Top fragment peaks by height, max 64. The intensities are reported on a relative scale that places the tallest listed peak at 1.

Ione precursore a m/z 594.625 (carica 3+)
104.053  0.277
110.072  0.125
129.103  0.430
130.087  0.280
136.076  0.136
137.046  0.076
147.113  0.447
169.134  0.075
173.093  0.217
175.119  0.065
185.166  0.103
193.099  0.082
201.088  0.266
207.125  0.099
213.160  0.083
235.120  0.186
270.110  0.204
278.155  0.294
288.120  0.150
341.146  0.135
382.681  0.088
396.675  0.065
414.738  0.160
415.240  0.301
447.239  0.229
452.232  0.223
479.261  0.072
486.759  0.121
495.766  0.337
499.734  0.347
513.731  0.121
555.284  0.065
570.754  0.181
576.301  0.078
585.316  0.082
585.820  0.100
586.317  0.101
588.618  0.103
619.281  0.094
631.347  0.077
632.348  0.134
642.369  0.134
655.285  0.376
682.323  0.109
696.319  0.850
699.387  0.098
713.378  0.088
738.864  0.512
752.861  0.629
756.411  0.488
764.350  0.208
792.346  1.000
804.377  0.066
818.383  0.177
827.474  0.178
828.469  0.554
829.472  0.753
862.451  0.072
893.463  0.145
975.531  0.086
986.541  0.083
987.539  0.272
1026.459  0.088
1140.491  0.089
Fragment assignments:
  792.346 b(6)
  696.319 b(13)++
  752.861 b(14)++
  756.411 y(8)
  147.113 y(1)
  129.103 y(1)-H2O
  655.285 b(5)
  495.766 y(10)++
  278.155 y(2)
  130.087 y(1)-NH3
  104.053 immonium M
  447.239 y(9)++
  764.350 a(6)
  235.120 HP internal
  570.754 b(10)++
  818.383 b(15)++
  893.463 y(9)
  136.076 immonium Y
  642.369 y(6)
  110.072 immonium H
  513.731 b(8)++
  588.618 p-H2O+++
  207.125 HP-CO internal
  699.387 y(7)
  619.281 b(11)++
  1026.459 b(8)
  193.099 a(2)
  396.675 b(6)++
Proposed peptides:
- GYYRDHPHGGPPGLMK - very high
Theoretical neutral mass: 1780.8468 Da; Cleavages seen: 10 of 15; Protein: Uncharacterized protein (DVU_3117, Q726J0); Observed mass: 1780.853 Da; Residues whose order the peaks leave open: G1-D5, P12-G13

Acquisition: The study covers Nitratidesulfovibrio vulgaris str. Hildenborough and Methanococcus maripaludis S2. Sample conditions: material: whole cells; medium: CCMA medium, anaerobic, 37 °C; time: stationary phase. The proteins underwent trypsin digestion. Instrument: Orbitrap Exploris 480; fragmentation: HCD.